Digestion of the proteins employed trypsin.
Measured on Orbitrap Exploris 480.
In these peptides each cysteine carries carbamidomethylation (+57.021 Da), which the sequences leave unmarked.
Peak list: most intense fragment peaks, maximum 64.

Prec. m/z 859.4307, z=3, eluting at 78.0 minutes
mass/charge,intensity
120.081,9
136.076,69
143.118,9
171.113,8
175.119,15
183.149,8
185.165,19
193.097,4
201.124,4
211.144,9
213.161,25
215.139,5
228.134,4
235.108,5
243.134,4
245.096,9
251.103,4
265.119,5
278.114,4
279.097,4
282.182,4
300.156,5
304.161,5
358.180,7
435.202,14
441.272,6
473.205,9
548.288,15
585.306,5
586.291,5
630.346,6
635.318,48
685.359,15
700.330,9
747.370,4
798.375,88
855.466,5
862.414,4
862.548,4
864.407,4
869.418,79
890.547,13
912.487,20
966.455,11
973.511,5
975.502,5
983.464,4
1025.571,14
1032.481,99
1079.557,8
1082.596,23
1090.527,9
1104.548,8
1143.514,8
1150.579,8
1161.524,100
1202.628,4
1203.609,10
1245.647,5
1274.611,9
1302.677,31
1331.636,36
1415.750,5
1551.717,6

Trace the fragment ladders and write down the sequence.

Converting the precursor at m/z 859.4307 (3+) to neutral mass gives 2575.270 Da.

Reading from the C-terminal end, the y series starts at water plus a proton (19.018):
y1 175.119: +156.101 = R
y2 304.161: +129.042 = E
y3 435.202: +131.041 = M
y4 548.288: +113.086 = L/I
y5 635.318: +87.030 = S
y6 798.375: +163.057 = Y
y7 869.418: +71.043 = A
y8 1032.481: +163.063 = Y
y9 1161.524: +129.043 = E
y10 1274.611: +113.087 = L/I
y11 1331.636: +57.025 = G
y13 1551.717: +220.081 = perhaps G + Y (order unknown)
From the final y ion to the full peptide (MH+): 1024.56 = an open gap

The b-ion series, read from the N-terminus, with a start of 1.007 (one proton):
b2 213.161: +212.154 = perhaps L/I + V (order unknown)
b4 441.272: +228.111 = perhaps D + L/I, or E + V, or M + P (order unknown)
b6 685.359: +244.087 = perhaps D + E, or M(+15.99) + P (order unknown)
b8 855.466: +170.107 = perhaps A + V, or G + L/I (order unknown)
b9 912.487: +57.021 = G
b10 1025.571: +113.084 = L/I
b11 1082.596: +57.025 = G
b12 1245.647: +163.051 = Y
b13 1302.677: +57.030 = G
b14 1415.750: +113.073 = L/I

Partial sequence: [212.154 Da][228.111 Da][244.087 Da][170.107 Da]GLGYGLEYAYSLMER. Each L may be isoleucine.

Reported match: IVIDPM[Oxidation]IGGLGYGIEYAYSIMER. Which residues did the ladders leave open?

212.154 = IV (calculated 212.152)
228.111 = ID (calculated 228.111)
244.087 = PM[Oxidation] (calculated 244.088)
170.107 = IG (calculated 170.106)
Whole peptide: calculated 2575.270 Da, measured 2575.270.

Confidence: very high, 99%
Identified fragments:
136.076 → Imm-Y
143.118 → internal IG-CO
171.113 → internal IG
175.119 → y1+
185.165 → a2+
201.124 → internal SI
213.161 → b2+
215.139 → internal IE-CO
228.134 → internal IGG
235.108 → internal YA
243.134 → internal IE
245.096 → internal PM[Oxidation]
251.103 → internal YS
278.114 → internal GYG
300.156 → internal GIE
304.161 → y2+
358.180 → internal PM[Oxidation]I
435.202 → y3+
441.272 → b4+
473.205 → internal IDPM[Oxidation]
548.288 → y4+
585.306 → internal PM[Oxidation]IGGL
635.318 → y5+
685.359 → b6+
798.375 → y6+
855.466 → b8+
869.418 → y7+
912.487 → b9+
1025.571 → b10+
1032.481 → y8+
1082.596 → b11+
1143.514 → y9-H2O+
1161.524 → y9+
1245.647 → b12+
1274.611 → y10+
1302.677 → b13+
1331.636 → y11+
1415.750 → b14+
1551.717 → y13+